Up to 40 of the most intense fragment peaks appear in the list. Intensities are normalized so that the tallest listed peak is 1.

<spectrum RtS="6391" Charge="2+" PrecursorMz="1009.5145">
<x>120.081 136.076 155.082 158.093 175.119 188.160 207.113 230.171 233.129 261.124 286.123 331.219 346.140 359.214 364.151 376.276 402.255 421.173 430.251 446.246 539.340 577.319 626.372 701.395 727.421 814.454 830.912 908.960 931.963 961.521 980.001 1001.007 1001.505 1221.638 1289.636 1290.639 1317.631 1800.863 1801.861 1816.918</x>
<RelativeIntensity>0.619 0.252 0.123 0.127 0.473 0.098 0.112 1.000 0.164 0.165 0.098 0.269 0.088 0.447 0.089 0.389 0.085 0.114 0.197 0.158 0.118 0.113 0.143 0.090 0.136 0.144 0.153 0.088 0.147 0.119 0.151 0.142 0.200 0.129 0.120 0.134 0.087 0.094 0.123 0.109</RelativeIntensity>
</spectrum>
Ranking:
1. (tmt)-EAFQNAYLELGGLGER plus a sodium ion in place of a proton (+21.982 Da), site not determined | 40%
Annotated peaks: cleaved tag = 230.171; immonium F = 120.081; y(1) = 175.119; b(1) = 359.214; a(1) = 331.219; immonium Y = 136.076; precursor-NH3^2 isotope = 1001.505; b(2) = 430.251; precursor-NH3^2 = 1001.007; a(9) isotope = 1290.639; y(1)-NH3 = 158.093; a(9) = 1289.636; b(3) = 577.319; y(7) = 701.395; b(9) = 1317.631; a(2) = 402.255

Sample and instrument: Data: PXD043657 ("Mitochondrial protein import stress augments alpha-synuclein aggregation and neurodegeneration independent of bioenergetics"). Sample: Mus musculus. Sample conditions: material: spinal cord, Triton X-100 insoluble fraction; extract: 0.5% Triton X-100 insoluble fraction. Proteins were cut into peptides with trypsin. MS/MS acquired on Orbitrap Fusion Lumos.